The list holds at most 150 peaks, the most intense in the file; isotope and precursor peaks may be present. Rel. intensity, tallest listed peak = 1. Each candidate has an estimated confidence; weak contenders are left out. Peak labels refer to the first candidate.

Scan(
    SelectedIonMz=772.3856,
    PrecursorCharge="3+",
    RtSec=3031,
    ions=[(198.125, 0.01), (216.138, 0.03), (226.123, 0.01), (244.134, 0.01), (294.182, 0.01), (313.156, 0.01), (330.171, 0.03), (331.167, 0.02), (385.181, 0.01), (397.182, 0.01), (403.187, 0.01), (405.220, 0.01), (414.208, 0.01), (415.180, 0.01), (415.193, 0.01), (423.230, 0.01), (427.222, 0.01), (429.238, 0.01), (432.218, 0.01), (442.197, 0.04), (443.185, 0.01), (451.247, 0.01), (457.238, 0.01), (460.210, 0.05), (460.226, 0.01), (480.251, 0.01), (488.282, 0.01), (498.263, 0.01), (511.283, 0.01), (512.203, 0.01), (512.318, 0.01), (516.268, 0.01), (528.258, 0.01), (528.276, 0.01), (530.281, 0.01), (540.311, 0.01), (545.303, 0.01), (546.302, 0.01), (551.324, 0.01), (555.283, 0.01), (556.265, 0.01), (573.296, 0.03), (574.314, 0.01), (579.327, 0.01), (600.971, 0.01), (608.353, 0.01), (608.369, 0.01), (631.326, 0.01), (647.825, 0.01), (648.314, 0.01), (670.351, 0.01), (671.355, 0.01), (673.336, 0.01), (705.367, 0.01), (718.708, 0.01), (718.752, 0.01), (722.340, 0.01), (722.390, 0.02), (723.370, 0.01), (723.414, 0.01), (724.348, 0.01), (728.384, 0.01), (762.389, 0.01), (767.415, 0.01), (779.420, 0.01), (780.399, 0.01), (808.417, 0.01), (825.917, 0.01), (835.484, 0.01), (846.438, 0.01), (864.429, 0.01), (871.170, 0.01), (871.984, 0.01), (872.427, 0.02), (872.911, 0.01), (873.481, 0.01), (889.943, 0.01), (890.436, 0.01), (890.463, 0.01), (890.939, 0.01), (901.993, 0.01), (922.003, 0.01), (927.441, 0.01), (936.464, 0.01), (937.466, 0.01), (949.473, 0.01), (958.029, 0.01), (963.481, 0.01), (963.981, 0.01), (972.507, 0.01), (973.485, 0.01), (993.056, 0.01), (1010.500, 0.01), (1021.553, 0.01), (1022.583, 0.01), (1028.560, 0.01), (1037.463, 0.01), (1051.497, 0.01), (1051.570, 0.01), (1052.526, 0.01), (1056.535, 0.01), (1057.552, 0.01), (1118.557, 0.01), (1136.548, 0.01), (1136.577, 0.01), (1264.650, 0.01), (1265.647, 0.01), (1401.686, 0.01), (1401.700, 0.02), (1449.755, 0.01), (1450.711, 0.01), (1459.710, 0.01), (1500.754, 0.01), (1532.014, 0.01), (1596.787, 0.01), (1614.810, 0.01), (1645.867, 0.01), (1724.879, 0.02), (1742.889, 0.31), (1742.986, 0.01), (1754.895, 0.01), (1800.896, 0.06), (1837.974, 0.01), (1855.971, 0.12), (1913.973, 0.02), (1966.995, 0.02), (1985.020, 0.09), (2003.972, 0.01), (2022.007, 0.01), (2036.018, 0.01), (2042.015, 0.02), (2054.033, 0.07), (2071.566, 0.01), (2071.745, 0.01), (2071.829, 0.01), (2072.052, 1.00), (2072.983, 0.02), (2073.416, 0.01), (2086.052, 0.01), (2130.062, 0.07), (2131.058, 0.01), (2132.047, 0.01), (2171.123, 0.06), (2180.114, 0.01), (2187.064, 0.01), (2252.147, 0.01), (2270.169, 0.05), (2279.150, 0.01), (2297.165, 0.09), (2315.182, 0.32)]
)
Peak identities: 294.182 is y2 +FK, 423.230 is y3 +E, 551.324 is y4 +K, 608.353 is y5 +G, 722.390 is y6 +N, 835.484 is y7 +L, 1021.553 is y8 +W, 511.283 is y8^2, 1136.577 is y9 +D, 1264.650 is y10 +Q, 1401.700 is y11 +H, 1742.889 is y14 +PIM, 1855.971 is y15 +L, 1985.020 is y16 +E, 2072.052 is y17 +S, 2171.123 is y18 +V, 244.134 is b2 +[Carbamidomethyl]-SV, 331.167 is b3 +S, 460.210 is b4 +E, 573.296 is b5 +L, 670.351 is b6 +P, 647.825 is b11^2, 2022.007 is b17, 405.220 is y3-H2O, 705.367 is y6-NH3, 1724.879 is y14-H2O, 1837.974 is y15-H2O, 1966.995 is y16-H2O, 2054.033 is y17-H2O, 226.123 is b2-H2O, 313.156 is b3-H2O, 442.197 is b4-H2O, 555.283 is b5-H2O, 2003.972 is b17-H2O, 216.138 is a2, 432.218 is a4, 545.303 is a5, 2315.182 is p, 330.171 is int SEL, 427.222 is int SELP, 429.238 is int VSEL, 722.340 is int PIMHQD, 671.355 is b6 13C, 1265.647 is y10 13C
Peptide: [Carbamidomethyl]-SVSELPIMHQDWLNGKEFK
Estimated probability: 0.85
Next best: another sequence or form, probability 0.15
Molecular formula: C104H159N27O31S | Theoretical neutral mass: 2314.1416 Da | Mass error: -2.9 ppm | Explained intensity: 75% | Bond coverage: 16 of 18 | Precursor neutral mass: 2314.135 Da

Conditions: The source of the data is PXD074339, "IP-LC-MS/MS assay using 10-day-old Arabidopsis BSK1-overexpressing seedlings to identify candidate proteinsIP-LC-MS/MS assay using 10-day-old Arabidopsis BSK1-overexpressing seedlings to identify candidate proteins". The sample is from Arabidopsis thaliana. Digestion was done with trypsin. Acquisition: CID on timsTOF Pro.